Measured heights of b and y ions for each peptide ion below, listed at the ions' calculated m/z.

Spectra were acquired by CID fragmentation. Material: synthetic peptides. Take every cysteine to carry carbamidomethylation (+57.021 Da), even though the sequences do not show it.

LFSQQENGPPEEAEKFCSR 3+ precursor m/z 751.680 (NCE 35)
261.160 <0.062> b2
262.151 <0.018> y2
285.129 <0.003> y4^2+
348.192 <0.037> b3
349.176 <0.021> y5^2+
413.697 <0.006> y6^2+
422.182 <0.020> y3
449.216 <0.024> y7^2+
476.250 <0.022> b4
513.737 <0.040> y8^2+
569.250 <0.109> y4
578.259 <0.010> y9^2+
604.309 <0.059> b5
626.785 <0.047> y10^2+
675.311 <0.574> y11^2+
697.345 <0.055> y5
703.822 <0.276> y12^2+
733.352 <0.157> b6
760.844 <0.202> y13^2+
825.365 <0.494> y14^2+
826.388 <0.117> y6
842.894 <0.024> b15^2+
847.394 <0.057> b7
889.394 <0.398> y15^2+
897.425 <0.020> y7
904.416 <0.058> b8
916.429 <0.009> b16^2+
953.423 <0.120> y16^2+
996.939 <1.000> y17^2+
1001.469 <0.009> b9
1026.467 <0.011> y8
1039.960 <0.006> b18^2+
1098.521 <0.005> b10
1155.510 <0.007> y9
1227.564 <0.010> b11
1252.563 <0.019> y10
1349.615 <0.003> y11
1356.607 <0.008> b12
1406.637 <0.003> y12
1427.644 <0.002> b13
1556.686 <0.002> b14
1649.722 <0.003> y14

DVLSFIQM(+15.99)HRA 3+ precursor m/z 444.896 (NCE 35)
192.111 <0.001> y3^2+
215.103 <0.324> b2
246.156 <0.004> y2
265.629 <0.002> y4^2+
328.187 <0.067> b3
329.658 <0.018> y5^2+
383.215 <0.004> y3
386.200 <0.051> y6^2+
415.219 <0.026> b4
459.734 <0.070> y7^2+
544.266 <0.024> b9^2+
559.792 <1.000> y9^2+
609.327 <0.003> y10^2+
622.316 <0.003> b10^2+
658.309 <0.004> y5
675.371 <0.007> b6
771.393 <0.001> y6
803.430 <0.001> b7
918.461 <0.001> y7

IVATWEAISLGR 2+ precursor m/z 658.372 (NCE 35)
213.160 <0.134> b2
232.140 <0.183> y2
284.197 <0.086> b3
345.224 <0.266> y3
385.245 <0.119> b4
432.257 <1.000> y4
466.253 <0.013> y8^2+
516.777 <0.018> y9^2+
545.341 <0.294> y5
552.296 <0.106> y10^2+
571.324 <0.183> b5
616.378 <0.358> y6
700.366 <0.171> b6
745.420 <0.571> y7
771.404 <0.196> b7
884.488 <0.447> b8
931.500 <0.442> y8
971.520 <0.122> b9
1032.547 <0.342> y9
1084.604 <0.061> b10
1103.584 <0.821> y10
1141.625 <0.045> b11
1202.653 <0.009> y11

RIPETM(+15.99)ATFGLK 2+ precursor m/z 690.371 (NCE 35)
260.197 <0.150> y2
270.192 <0.276> b2
317.218 <0.319> y3
367.245 <0.025> b3
372.689 <0.070> b6^2+
392.207 <0.014> y7^2+
408.208 <0.011> b7^2+
442.731 <0.034> y8^2+
458.731 <0.061> b8^2+
464.287 <0.440> y4
496.288 <0.587> b4
507.252 <0.029> y9^2+
532.266 <0.081> b9^2+
555.779 <0.258> y10^2+
560.776 <0.699> b10^2+
565.334 <0.223> y5
597.336 <0.181> b5
612.321 <0.112> y11^2+
617.318 <0.282> b11^2+
636.372 <0.483> y6
744.371 <0.124> b6
783.407 <0.101> y7
815.408 <0.198> b7
884.455 <0.342> y8
916.456 <0.519> b8
1013.497 <0.023> y9
1063.524 <0.354> b9
1110.550 <0.481> y10
1120.546 <0.817> b10
1223.634 <0.112> y11
1233.630 <1.000> b11

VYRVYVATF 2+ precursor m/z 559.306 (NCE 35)
166.086 <0.162> y1
259.658 <0.001> b4^2+
263.139 <0.071> b2
267.134 <0.519> y2
338.171 <0.238> y3
341.190 <0.004> b5^2+
390.724 <0.012> b6^2+
419.240 <0.270> b3
426.242 <0.037> b7^2+
437.239 <0.097> y4
476.766 <1.000> b8^2+
518.309 <0.086> b4
600.303 <0.047> y5
681.372 <0.273> b5
699.371 <0.088> y6
780.440 <0.709> b6
851.477 <0.822> b7
855.472 <0.069> y7
952.525 <0.680> b8
1018.536 <0.005> y8

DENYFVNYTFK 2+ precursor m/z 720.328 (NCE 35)
245.077 <0.075> b2
294.181 <0.048> y2
336.671 <0.001> y5^2+
359.120 <0.163> b3
386.205 <0.001> y6^2+
395.229 <0.120> y3
522.183 <0.355> b4
541.271 <0.011> y8^2+
558.292 <0.159> y4
598.293 <0.158> y9^2+
662.814 <0.012> y10^2+
669.251 <0.221> b5
672.335 <0.532> y5
768.320 <0.186> b6
771.404 <0.544> y6
882.363 <0.042> b7
918.472 <1.000> y7
1045.426 <0.056> b8
1081.535 <0.180> y8
1146.474 <0.038> b9
1195.578 <0.140> y9
1293.542 <0.019> b10
1324.621 <0.001> y10

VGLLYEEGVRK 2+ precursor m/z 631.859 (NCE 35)
270.181 <0.191> b3
303.214 <0.075> y2
359.198 <0.006> y6^2+
383.265 <0.067> b4
402.282 <0.032> y3
440.730 <0.071> y7^2+
459.304 <0.270> y4
497.272 <0.323> y8^2+
546.329 <0.059> b5
553.814 <0.295> y9^2+
558.806 <0.052> b10^2+
582.325 <0.425> y10^2+
588.346 <0.333> y5
675.371 <0.043> b6
717.389 <0.551> y6
804.414 <0.046> b7
861.435 <0.017> b8
880.452 <1.000> y7
960.504 <0.034> b9
993.536 <0.236> y8
1106.620 <0.020> y9
1116.605 <0.082> b10
1163.642 <0.019> y10

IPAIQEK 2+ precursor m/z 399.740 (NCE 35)
147.113 <0.070> y1
211.144 <0.060> b2
259.153 <0.017> y4^2+
276.155 <0.105> y2
282.181 <0.253> b3
343.198 <1.000> y6^2+
395.265 <0.003> b4
404.214 <0.014> y3
517.298 <0.574> y4
523.324 <0.075> b5
588.335 <0.101> y5
652.366 <0.124> b6
685.388 <0.185> y6